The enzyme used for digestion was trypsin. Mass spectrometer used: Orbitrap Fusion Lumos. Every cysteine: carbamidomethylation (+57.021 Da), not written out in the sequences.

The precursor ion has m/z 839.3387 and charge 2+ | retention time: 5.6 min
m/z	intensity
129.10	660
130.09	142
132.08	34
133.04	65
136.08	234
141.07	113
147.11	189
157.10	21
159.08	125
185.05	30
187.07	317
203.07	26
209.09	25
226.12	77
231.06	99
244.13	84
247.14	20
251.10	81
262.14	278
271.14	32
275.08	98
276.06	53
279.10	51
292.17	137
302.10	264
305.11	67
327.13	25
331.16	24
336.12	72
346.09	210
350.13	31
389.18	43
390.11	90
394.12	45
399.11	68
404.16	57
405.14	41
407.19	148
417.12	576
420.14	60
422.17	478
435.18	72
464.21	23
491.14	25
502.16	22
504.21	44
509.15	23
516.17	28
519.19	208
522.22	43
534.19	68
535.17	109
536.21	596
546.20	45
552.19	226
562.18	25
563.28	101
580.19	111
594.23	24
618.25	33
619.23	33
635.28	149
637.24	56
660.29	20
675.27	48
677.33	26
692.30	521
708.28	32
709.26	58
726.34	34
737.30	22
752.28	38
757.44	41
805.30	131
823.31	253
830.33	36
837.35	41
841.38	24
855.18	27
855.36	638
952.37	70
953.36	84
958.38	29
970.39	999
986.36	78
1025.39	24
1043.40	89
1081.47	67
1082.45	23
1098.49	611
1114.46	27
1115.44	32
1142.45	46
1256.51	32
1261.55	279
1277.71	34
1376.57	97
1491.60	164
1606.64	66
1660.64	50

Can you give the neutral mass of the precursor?
Mass (neutral) 1676.663 Da, computed as (m/z − 1.00728) × 2.

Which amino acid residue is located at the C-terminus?
Lysine, i.e. K.

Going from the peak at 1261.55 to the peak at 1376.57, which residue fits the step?
For a gap of 115.02, the match is aspartate (D), with residue mass 115.03.

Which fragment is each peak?
129.10: y1-18, 130.09: y1-17, 133.04: imm(C(cam)), 136.08: imm(Y), 147.11: y1, 157.10: internal-GV, 159.08: a2, 187.07: b2, 203.07: internal-DD-28, 231.06: internal-DD, 244.13: y2-18, 251.10: internal-DY-28, 262.14: y2, 271.14: internal-GVN, 275.08: internal-NC, 276.06: internal-CD, 279.10: internal-DY, 292.17: internal-YK, 302.10: b3, 336.12: internal-DYG, 346.09: internal-DDD, 390.11: internal-NCD, 394.12: internal-DDY, 399.11: b4-18, 404.16: y3-18, 405.14: y3-17, 407.19: internal-DYK, 417.12: b4, 422.17: y3, 435.18: internal-DYGV, 464.21: internal-KDYG, 509.15: internal-DDDY, 519.19: y4-17, 522.22: internal-DDYK, 536.21: y4, 552.19: a5, 580.19: b5, 618.25: y5-17, 635.28: y5, 675.27: y6-17, 692.30: y6, 708.28: b6, 737.30: y12-18^2, 805.30: b7-18, 823.31: b7, 830.33: prec-18^2, 837.35: y7-18, 855.36: y7, 952.37: y8-18, 953.36: y8-17, 958.38: a8, 970.39: y8, 986.36: b8, 1025.39: b9-18, 1043.40: b9, 1081.47: y9-17, 1098.49: y9, 1256.51: b11, 1261.55: y10, 1376.57: y11, 1491.60: y12, 1606.64: y13

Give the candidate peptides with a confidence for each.
#1 ADDDYKDYGVNCDK [99%]

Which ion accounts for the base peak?
The signal at m/z 970.39 corresponds to y8, namely the last 8 residues (DYGVNCDK), charge 1+.

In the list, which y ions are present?
y1, y2, y3, y4, y5, y6, y7, y8, y9, y10, y11, y12 and y13.

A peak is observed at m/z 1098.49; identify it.
m/z 1098.49 represents y9, namely the last 9 residues (KDYGVNCDK), charge 1+.